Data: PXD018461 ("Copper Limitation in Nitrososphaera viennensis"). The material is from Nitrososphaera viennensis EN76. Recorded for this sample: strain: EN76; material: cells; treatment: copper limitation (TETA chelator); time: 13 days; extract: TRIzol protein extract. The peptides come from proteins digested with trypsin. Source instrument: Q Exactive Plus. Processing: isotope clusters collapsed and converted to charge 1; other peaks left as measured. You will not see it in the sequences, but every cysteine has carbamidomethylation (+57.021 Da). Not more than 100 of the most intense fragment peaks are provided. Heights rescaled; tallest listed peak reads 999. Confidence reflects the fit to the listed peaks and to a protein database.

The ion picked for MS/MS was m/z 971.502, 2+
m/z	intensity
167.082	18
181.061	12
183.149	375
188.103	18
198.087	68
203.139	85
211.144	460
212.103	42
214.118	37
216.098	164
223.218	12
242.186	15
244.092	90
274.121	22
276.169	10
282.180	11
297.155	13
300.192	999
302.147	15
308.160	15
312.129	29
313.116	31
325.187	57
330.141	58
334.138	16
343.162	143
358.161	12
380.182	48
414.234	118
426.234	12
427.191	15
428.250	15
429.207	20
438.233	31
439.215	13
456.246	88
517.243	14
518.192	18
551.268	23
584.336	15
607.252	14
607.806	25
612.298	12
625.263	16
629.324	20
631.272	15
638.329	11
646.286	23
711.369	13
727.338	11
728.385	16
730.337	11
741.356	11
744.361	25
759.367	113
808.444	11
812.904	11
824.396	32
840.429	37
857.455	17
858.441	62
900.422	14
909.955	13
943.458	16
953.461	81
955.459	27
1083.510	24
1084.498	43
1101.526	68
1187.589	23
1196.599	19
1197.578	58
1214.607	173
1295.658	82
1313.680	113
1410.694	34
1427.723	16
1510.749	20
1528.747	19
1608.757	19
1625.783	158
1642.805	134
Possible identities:
#1 QDVIKCLDEIVNTNPLA (secure, 99%)
Mods: only the fixed ones
Molecular formula: C83H140N22O29S
Theoretical neutral mass: 1940.9877 Da
Cleavages seen: 13 of 16
Source protein: Putative iron-containing alcohol dehydrogenase (NVIE_027580, A0A060HPH1)
Measured neutral mass: 1940.989 Da
Order taken from the database: Q1-D2, D8-E9, L16-A17
Assignments: 183.149 (internal PL-CO); 203.139 (y2+); 211.144 (internal PL); 212.103 (internal NP); 214.118 (internal VN); 216.098 (a2+); 242.186 (internal IK); 244.092 (b2+); 274.121 (internal CL); 282.180 (y3-H2O+); 300.192 (y3+); 312.129 (internal NTN-H2O); 325.187 (internal NPL); 330.141 (internal NTN); 343.162 (b3+); 358.161 (internal LDE); 414.234 (y4+); 426.234 (internal TNPL); 427.191 (internal NTNP); 428.250 (a4+); 429.207 (internal VNTN); 438.233 (b4-H2O+); 439.215 (b4-NH3+); 456.246 (b4+); 517.243 (internal KCLD); 518.192 (internal CLDE); 551.268 (b9++); 584.336 (b5+); 607.806 (b10++); 612.298 (y6-NH3+); 629.324 (y6+); 711.369 (y7-NH3+); 727.338 (b6-NH3+); 728.385 (y7+); 744.361 (b6+); 812.904 (b14-H2O++); 840.429 (b7-NH3+); 857.455 (b7+); 955.459 (b8-NH3+); 1083.510 (b9-H2O+); 1084.498 (b9-NH3+); 1101.526 (b9+); 1196.599 (b10-H2O+); 1197.578 (b10-NH3+); 1214.607 (b10+); 1295.658 (b11-H2O+); 1313.680 (b11+); 1410.694 (b12-NH3+); 1427.723 (b12+); 1510.749 (b13-H2O+); 1528.747 (b13+); 1625.783 (b14-NH3+); 1642.805 (b14+)